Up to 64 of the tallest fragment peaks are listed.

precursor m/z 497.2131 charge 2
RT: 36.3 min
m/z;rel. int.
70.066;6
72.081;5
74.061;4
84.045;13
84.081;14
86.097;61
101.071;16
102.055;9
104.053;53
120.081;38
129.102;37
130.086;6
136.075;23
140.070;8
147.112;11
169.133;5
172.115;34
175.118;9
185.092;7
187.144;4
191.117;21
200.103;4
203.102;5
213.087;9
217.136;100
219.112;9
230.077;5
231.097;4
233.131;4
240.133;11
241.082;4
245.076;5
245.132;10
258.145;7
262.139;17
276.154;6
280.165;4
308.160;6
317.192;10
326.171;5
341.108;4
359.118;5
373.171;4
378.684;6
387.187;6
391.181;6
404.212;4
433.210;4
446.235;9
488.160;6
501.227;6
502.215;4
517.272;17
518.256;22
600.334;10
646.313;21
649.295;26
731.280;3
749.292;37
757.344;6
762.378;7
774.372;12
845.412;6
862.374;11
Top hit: MLGGDEEKD
Confidence: 60%
Measured neutral mass: 992.412 Da
Interpreted peaks: y(2) (262.139), y(3) (391.181), y(7) (749.292), y(8) (862.374), b(2) (245.132), y(3)-H2O (373.171), y(4)-H2O (502.215), y(7)-H2O (731.280), a(2) (217.136), int. GGD (230.077), int. GGDE (359.118), int. EEK (387.187), immonium E-H2O (84.045), immonium K-NH3 (84.081), immonium L/I (86.097), immonium E (102.055), immonium M (104.053)

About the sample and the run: Species listed for the study: Macaca mulatta and Rattus norvegicus. The study develops an antibody-free, single-shot LC-MS/MS method to profile phosphorylation across the whole heat-stable tau protein, first in young versus aged rat frontal cortex and then in rhesus macaque prefrontal cortex. Macaques of different ages, young (<18 years) and aged (>18 years), including an aged animal with known low tau phosphorylation, were analysed. Each sample was run as total lysate and after TiO2 phosphopeptide enrichment, using either DTT or TCEP reduction. Experimental condition: material: dorsolateral prefrontal cortex; time: 25.3 years of age; age group: aged; extract: heat-stable fraction, total lysate (unenriched). Proteins were digested with trypsin. Tandem mass spectra were obtained on Q Exactive.